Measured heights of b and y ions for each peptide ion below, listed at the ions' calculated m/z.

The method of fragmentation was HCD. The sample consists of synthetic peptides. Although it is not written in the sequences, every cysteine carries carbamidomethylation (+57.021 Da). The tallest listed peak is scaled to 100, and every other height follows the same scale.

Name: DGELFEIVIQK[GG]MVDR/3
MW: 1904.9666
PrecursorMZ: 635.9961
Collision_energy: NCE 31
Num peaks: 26
173.056 33 b2
175.119 13 y1
290.146 17 y2
302.098 100 b3
381.700 8 y5++
389.214 15 y3
415.182 19 b4
445.729 10 y6++
502.271 31 y7++
520.255 30 y4
551.805 21 y8++
562.251 3 b5
608.348 15 y9++
672.869 18 y10++
691.293 6 b6
746.403 40 y11++
762.393 41 y5
802.945 17 y12++
804.377 8 b7
867.466 3 y13++
890.451 66 y6
903.446 4 b8
1003.535 72 y7
1102.604 48 y8
1215.688 10 y9
1344.730 6 y10

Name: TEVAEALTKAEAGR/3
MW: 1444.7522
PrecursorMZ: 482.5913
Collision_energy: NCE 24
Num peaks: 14
231.098 30 b2
303.178 1 y3
330.166 5 b3
366.704 1 y7++
423.246 2 y8++
432.220 1 y4
458.764 6 y9++
503.257 4 y5
523.285 9 y10++
558.804 40 y11++
608.338 100 y12++
631.352 2 y6
672.859 8 y13++
732.400 2 y7

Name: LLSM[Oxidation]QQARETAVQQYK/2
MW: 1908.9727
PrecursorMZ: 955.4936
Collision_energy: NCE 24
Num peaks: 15
147.113 29 y1
310.176 71 y2
438.235 57 y3
566.293 71 y4
736.399 29 y6
736.880 29 b13++
800.909 71 b14++
842.410 86 y14++
882.441 29 b15++
1073.541 14 b9
1174.589 14 b10
1245.626 29 b11
1344.694 100 b12
1472.753 43 b13
1600.811 43 b14

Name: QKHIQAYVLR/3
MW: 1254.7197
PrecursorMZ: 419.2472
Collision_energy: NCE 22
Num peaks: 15
175.119 14 y1
275.671 10 y4++
288.203 38 y2
318.185 10 b5++
375.219 14 y6++
387.271 90 y3
394.220 10 b3
431.761 14 y7++
435.235 5 b7++
500.290 19 y8++
507.304 5 b4
550.335 76 y4
564.338 14 y9++
621.372 100 y5
749.430 10 y6

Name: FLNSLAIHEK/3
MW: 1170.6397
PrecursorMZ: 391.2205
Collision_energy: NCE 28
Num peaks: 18
147.113 8 y1
207.111 3 y3++
261.160 18 b2
263.653 2 y4++
276.155 13 y2
299.171 5 y5++
355.713 5 y6++
375.203 6 b3
399.229 10 y7++
413.214 56 y3
456.251 11 y8++
462.235 7 b4
512.793 6 y9++
526.298 36 y4
597.336 100 y5
710.420 43 y6
797.452 38 y7
911.495 12 y8

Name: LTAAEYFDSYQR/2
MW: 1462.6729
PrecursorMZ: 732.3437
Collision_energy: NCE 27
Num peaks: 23
175.119 8 y1
215.139 26 b2
286.176 14 b3
303.178 6 y2
357.213 16 b4
408.188 1 y6++
466.241 7 y3
486.256 13 b5
489.719 2 y7++
553.273 29 y4
589.759 2 y9++
625.278 5 y10++
649.319 6 b6
668.300 39 y5
675.802 5 y11++
796.388 2 b7
815.368 75 y6
911.415 2 b8
978.432 100 y7
1107.474 67 y8
1178.511 53 y9
1249.548 64 y10
1350.596 8 y11

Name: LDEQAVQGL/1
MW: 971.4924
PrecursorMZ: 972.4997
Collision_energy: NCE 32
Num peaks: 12
132.102 6 y1
189.123 3 y2
229.118 23 b2
317.182 23 y3
358.161 29 b3
416.250 5 y4
486.219 38 b4
487.287 4 y5
557.257 100 b5
656.325 29 b6
784.384 7 b7
841.405 4 b8

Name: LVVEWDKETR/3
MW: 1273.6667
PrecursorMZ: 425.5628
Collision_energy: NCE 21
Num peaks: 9
213.160 10 b2
276.167 2 y2
417.709 6 y6++
482.230 7 y7++
531.764 100 y8++
533.304 1 y4
581.299 23 y9++
648.331 1 y5
834.410 3 y6

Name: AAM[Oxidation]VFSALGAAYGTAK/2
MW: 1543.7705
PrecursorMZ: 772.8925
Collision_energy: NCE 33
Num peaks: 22
143.081 8 b2
147.113 5 y1
218.150 8 y2
290.117 100 b3
319.198 9 y3
376.219 28 y4
389.185 26 b4
426.235 1 y9++
536.254 7 b5
539.282 31 y5
610.320 22 y6
623.286 4 b6
681.357 11 y7
694.323 3 b7
738.378 55 y8
807.407 1 b8
851.462 29 y9
864.428 1 b9
922.499 22 y10
1009.531 48 y11
1156.600 45 y12
1255.668 15 y13

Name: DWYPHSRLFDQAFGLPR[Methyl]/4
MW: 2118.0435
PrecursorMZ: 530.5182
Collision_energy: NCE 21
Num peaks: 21
143.597 2 y2++
200.139 2 y3++
286.187 24 y2
302.114 9 b2
302.184 20 y5++
399.271 6 y3
456.293 78 y4
465.177 2 b3
482.558 18 b11+++
506.237 9 b12+++
519.948 4 y13+++
552.299 8 y14+++
574.267 2 b14+++
603.361 37 y5
606.653 18 y15+++
659.304 6 b10++
674.398 4 y6
723.333 56 b11++
758.852 100 b12++
832.386 4 b13++
860.897 19 b14++